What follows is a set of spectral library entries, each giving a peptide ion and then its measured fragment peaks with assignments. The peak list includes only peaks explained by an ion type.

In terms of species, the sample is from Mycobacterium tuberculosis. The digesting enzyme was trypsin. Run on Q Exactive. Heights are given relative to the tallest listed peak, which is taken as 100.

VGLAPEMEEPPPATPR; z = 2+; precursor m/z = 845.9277
[129.1024, 25] a2
[175.1181, 18] y1
[199.1079, 11] int(TP)
[227.1040, 33] int(PE)
[242.1488, 8] int(GLA)
[261.0886, 5] int(EM)
[270.1818, 32] b3
[272.1725, 12] y2
[341.2186, 7] b4
[358.1447, 10] int(PEM)
[487.1878, 8] int(PEME)
[638.3608, 15] y6
[735.4059, 100] y7
[864.4578, 12] y8
[993.4994, 18] y9
[1124.5286, 18] y10
[1350.6434, 45] y12
Certainty: 0.99

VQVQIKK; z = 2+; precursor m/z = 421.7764
[129.1021, 58] y1-H2O
[130.0858, 14] y1-NH3
[147.1129, 27] y1
[200.1371, 16] a2
[211.1069, 25] b2-NH3
[228.1358, 100] b2
[275.2053, 37] y2
[388.2941, 14] y3
[516.3488, 13] y4
[615.4152, 65] y5
[726.4508, 23] y6-NH3
Certainty: 0.99